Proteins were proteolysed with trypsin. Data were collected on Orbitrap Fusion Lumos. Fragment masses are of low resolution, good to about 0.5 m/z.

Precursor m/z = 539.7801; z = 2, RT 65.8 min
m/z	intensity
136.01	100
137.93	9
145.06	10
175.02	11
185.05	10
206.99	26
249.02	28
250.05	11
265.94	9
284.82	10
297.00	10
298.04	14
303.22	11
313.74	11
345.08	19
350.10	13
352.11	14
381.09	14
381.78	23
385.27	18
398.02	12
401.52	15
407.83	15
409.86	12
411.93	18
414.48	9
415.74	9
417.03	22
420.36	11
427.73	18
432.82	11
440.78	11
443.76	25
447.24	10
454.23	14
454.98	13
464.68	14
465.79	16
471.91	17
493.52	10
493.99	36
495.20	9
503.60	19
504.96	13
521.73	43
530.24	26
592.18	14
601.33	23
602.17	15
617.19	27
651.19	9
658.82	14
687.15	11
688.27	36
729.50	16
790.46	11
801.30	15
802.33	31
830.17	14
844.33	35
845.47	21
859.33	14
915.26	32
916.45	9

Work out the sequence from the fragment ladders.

Neutral precursor mass: 1077.546 Da, from m/z 539.7801 at charge 2+.

y series, C-terminal residue first, counted from water plus a proton (19.018):
y1 175.02: +156.00 = R
y3 417.03: +242.01 = a gap that could be E + L/I, or K/Q + N
y4 530.24: +113.21 = L/I
y5 601.33: +71.09 = A
y6 729.50: +128.17 = K/Q
y7 844.33: +114.83 = D
y8 915.26: +70.93 = A
Going from the last y ion to the whole peptide (MH+): 163.29 = Y

What the steps support is YAD(K/Q)AL{242.01}R; they leave the rest open. Mass does not tell L from I, so L stands for either.

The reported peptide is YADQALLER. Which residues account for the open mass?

242.01 Da is LE, whose residues add up to 242.127.
The peptide's calculated mass is 1077.545 Da.

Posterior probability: 99%
Interpreted peaks: 844.33 (y7), 915.26 (y8), 206.99 (a2), 530.24 (y4), 601.33 (y5), 417.03 (y3), 845.47 (y7 isotope), 729.50 (y6), 350.10 (b3), 175.02 (y1), 916.45 (y8 isotope)